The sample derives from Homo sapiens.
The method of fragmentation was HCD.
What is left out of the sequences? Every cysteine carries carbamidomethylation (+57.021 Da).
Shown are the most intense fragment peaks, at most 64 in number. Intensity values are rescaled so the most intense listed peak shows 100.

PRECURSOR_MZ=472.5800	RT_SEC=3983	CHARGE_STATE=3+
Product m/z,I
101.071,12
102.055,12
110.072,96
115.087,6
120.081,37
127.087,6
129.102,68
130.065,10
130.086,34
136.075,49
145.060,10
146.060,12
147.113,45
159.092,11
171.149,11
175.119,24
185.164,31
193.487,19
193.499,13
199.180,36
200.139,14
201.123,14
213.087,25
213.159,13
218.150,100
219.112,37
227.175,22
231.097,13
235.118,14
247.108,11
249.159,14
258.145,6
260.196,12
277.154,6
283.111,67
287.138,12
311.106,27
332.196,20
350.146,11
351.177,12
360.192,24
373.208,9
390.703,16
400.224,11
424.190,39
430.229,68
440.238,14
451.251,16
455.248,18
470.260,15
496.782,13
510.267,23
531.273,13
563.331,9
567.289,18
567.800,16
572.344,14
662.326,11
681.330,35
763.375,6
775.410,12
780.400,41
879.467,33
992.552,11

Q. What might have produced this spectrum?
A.
* M(ox)YLLVVNHPDAK, 90%

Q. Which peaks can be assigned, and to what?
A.
y1: 147.113
y2: 218.150
y4: 430.229
y5: 567.289
y6: 681.330
y7: 780.400
y7 2+: 390.703
y8: 879.467
y8 2+: 440.238
y9: 992.552
y9 2+: 496.782
b2: 311.106
b3: 424.190
y1-H2O: 129.102
y1-NH3: 130.086
y2-H2O: 200.139
y2-NH3: 201.123
y7-NH3: 763.375
b2-CH4SO: 247.108
b3-CH4SO: 360.192
b5-CH4SO: 572.344
a2: 283.111
prec-CH4SO 3+: 451.251
internal LV-CO: 185.164
internal LL-CO: 199.180
internal PD: 213.087
internal LV: 213.159
internal LL: 227.175
internal HP: 235.118
internal YL-CO: 249.159
internal YL: 277.154
internal HPD: 350.146
internal VNH: 351.177
H immonium: 110.072
Y immonium: 136.075